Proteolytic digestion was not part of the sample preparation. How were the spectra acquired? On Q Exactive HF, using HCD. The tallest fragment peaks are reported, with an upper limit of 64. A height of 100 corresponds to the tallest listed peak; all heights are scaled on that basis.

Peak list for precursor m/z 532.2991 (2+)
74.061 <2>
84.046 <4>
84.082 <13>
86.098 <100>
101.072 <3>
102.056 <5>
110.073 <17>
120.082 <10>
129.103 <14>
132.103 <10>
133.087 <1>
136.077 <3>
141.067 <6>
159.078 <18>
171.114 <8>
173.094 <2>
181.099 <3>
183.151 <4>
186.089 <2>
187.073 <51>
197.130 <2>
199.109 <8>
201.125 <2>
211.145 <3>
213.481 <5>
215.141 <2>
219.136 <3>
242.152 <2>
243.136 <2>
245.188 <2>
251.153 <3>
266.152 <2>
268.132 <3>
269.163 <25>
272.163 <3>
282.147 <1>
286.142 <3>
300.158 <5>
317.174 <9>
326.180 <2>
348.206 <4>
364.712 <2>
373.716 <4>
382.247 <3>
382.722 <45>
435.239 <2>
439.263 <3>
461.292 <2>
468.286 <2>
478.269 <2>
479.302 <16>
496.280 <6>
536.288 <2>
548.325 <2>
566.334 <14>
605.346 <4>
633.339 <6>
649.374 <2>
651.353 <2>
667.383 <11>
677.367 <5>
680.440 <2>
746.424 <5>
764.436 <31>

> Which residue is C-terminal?
Leucine or isoleucine, i.e. L/I.

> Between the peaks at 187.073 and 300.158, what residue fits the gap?
Measured gap 113.085 versus residue mass 113.084: a match to leucine or isoleucine (L/I).

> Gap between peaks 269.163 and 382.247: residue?
The peaks are 113.084 apart, matching leucine or isoleucine (L/I) with residue mass 113.084.

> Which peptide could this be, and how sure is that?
{"GELPTSPLHL": 0.99}

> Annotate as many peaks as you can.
{"132.103": "y1", "269.163": "y2", "382.247": "y3", "479.302": "y4", "566.334": "y5", "667.383": "y6", "764.436": "y7", "382.722": "y7++", "439.263": "y8++", "187.073": "b2", "300.158": "b3", "251.153": "y2-H2O", "461.292": "y4-H2O", "548.325": "y5-H2O", "649.374": "y6-H2O", "746.424": "y7-H2O", "373.716": "y7-H2O++", "282.147": "b3-H2O", "159.078": "a2", "272.163": "a3", "171.114": "internal PT-CO", "181.099": "internal PT-H2O", "183.151": "internal LP-CO", "199.109": "internal PT", "211.145": "internal LP", "215.141": "internal EL-CO", "243.136": "internal EL", "268.132": "internal PTS-H2O", "286.142": "internal PTS", "348.206": "internal PLH", "435.239": "internal SPLH", "496.280": "internal PTSPL", "633.339": "internal PTSPLH", "74.061": "T immonium", "84.046": "E-H2O immonium", "86.098": "L/I immonium", "102.056": "E immonium", "110.073": "H immonium"}

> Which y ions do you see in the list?
y1, y2, y3, y4, y5, y6, y7 and y8.

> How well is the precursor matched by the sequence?
theoretical_mz=532.2928; error=+11.9 ppm.

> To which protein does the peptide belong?
Lethal(3)malignant brain tumor-like protein 2 (L3MBTL2, Q969R5), residues 62 to 71.